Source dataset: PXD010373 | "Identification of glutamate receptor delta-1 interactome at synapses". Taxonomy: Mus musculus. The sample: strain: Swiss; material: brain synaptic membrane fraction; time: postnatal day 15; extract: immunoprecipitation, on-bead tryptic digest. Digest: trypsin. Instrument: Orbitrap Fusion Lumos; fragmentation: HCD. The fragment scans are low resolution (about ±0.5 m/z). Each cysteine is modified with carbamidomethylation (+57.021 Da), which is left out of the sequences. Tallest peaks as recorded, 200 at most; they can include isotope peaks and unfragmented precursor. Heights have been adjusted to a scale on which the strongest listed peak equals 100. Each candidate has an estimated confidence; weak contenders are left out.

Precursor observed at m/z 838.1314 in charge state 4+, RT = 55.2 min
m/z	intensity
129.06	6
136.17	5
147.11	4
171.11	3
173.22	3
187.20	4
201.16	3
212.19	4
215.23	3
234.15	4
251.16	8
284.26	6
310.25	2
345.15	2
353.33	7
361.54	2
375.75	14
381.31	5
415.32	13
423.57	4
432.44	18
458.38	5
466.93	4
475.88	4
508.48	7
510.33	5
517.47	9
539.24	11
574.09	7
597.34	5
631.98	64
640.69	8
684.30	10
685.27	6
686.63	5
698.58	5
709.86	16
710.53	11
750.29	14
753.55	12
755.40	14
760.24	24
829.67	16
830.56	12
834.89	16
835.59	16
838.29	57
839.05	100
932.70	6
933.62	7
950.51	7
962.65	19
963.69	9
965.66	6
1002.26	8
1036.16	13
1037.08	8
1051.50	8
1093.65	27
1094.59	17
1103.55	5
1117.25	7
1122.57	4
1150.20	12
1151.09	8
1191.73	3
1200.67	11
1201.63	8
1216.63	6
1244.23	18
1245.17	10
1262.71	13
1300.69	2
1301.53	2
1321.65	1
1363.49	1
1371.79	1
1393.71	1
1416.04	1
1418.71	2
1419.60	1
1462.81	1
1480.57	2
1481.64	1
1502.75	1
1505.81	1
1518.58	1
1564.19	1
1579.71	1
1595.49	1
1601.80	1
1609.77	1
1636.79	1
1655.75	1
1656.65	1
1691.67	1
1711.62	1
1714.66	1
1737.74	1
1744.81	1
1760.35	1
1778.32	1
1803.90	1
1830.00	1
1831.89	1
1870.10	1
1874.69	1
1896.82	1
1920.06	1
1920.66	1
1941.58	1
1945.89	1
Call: LHSSNPNLSTLDFGEEKSYSDGSEASSEFSK
Assignment confidence: 0.99
Modified residues: none
Molecular formula: C142H213N37O57
Bond coverage: 19 of 30
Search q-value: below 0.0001
Precursor neutral mass: 3348.496 Da
Stretches of unproven order: L1-H2, S3-N5, P6-N7, G14-E15, E16-K17, Y19-E24
Peaks accounted for:
  129.06 y1-H2O+
  136.17 imm. Y
  147.11 y1+
  234.15 y2+
  251.16 b2+
  310.25 a3+
  375.75 b7++
  381.31 y3+
  432.44 b8++
  475.88 b9++
  510.33 y4+
  539.24 b5+
  597.34 y5+
  640.69 b12++
  684.30 y6+
  685.27 y6+ 13C
  750.29 b7+
  755.40 y7+
  950.51 b9+
  962.65 y18++
  1036.16 y19++
  1051.50 b10+
  1093.65 y20++
  1150.20 y21++
  1191.73 y22-H2O++
  1200.67 y22++
  1244.23 y23++
  1262.71 b12-NH3+
  1300.69 y24++
  1393.71 y13+
  1480.57 y14+
  1481.64 y14+ 13C
  1737.74 y16+